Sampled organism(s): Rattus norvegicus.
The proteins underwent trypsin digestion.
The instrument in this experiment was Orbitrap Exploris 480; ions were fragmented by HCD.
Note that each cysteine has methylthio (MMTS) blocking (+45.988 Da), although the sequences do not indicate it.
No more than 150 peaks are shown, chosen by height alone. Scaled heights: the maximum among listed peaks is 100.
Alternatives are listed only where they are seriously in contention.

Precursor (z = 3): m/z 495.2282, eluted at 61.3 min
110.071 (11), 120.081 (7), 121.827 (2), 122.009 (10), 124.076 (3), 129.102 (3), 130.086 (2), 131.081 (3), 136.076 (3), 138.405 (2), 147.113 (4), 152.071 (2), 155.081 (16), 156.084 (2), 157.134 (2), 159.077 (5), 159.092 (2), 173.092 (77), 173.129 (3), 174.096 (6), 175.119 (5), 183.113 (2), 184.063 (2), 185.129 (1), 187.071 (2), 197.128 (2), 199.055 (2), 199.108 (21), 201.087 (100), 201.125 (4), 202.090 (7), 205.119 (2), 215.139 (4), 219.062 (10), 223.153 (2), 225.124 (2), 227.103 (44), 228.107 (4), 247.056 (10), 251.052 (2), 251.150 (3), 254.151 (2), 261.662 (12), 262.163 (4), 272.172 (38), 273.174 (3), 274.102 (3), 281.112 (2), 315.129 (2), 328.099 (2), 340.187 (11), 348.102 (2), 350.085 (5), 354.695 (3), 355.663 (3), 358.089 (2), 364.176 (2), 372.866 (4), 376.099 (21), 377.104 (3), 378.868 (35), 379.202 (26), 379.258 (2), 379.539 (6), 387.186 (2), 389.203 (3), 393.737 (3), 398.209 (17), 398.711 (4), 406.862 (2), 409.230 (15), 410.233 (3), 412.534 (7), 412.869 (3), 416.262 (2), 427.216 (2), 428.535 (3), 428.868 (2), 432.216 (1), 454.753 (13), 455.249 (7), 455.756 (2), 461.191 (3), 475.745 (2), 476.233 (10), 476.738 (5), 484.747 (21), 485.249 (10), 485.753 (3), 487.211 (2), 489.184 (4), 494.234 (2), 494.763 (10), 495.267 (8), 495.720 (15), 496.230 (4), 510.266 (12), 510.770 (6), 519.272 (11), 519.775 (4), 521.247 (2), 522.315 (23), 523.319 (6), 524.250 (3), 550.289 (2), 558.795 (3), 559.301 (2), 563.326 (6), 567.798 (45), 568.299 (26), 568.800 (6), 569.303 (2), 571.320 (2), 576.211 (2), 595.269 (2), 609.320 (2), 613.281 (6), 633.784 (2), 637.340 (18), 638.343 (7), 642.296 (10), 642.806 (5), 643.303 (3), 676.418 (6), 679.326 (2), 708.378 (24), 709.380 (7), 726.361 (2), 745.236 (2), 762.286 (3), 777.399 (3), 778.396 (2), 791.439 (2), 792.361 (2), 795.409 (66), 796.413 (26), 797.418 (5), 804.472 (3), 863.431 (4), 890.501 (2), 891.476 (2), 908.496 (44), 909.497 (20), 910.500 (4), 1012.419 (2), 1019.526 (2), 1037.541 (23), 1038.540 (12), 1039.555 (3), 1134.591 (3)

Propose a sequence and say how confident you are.
AECPELSADLHPR 99%

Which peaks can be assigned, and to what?
201.09: b2, 173.09: a2, 795.41: y7, 567.80: y10++, 227.10: int PE, 908.50: y8, 272.17: y2, 378.87: y10+++, 568.30: y10++ M+1, 379.20: y10+++ M+1, 796.41: y7 M+1, 708.38: y6, 522.32: y4, 1037.54: y9, 199.11: int PE-CO, 376.10: int ECP, 909.50: y8 M+1, 637.34: y5, 398.21: y7++, 409.23: y3, 454.75: y8++, 261.66: y4++, 510.27: y9-H2O++, 1038.54: y9 M+1, 110.07: immonium H, 340.19: int PEL, 519.27: y9++, 642.30: y11++, 219.06: int CP-CO, 247.06: int CP, 709.38: y6 M+1, 202.09: b2 M+1, 638.34: y5 M+1, 523.32: y4 M+1, 379.54: y10+++ M+2, 613.28: int PELSAD, 174.10: a2 M+1, 568.80: y10++ M+2, 510.77: y9-H2O++ M+1, 175.12: y1, 797.42: y7 M+2, 350.09: b3, 159.08: int SA, 489.18: int CPEL, 398.71: y7++ M+1, 262.16: y4++ M+1, 519.78: y9++ M+1, 228.11: int PE M+1, 201.13: int LS, 910.50: y8 M+2, 558.80: y10-H2O++, 173.13: int LS-CO, 410.23: y3 M+1, 777.40: y7-H2O, 273.17: y2 M+1, 354.70: y6++, 251.15: int LH, 131.08: int SA-CO, 428.54: y11+++, 389.20: y7-H2O++, 274.10: int SAD, 377.10: int ECP M+1, 1134.59: y10, 358.09: int ECP-H2O, 778.40: y7-H2O M+1, 1019.53: y9-H2O, 427.22: int PELS, 187.07: int AD, 559.30: y10-H2O++ M+1, 428.87: y11+++ M+1, 205.12: y3++, 891.48: y8-NH3, 183.11: int LS-H2O, 569.30: y10++ M+3, 633.78: y11-NH3++, 387.19: int LSAD, 223.15: int LH-CO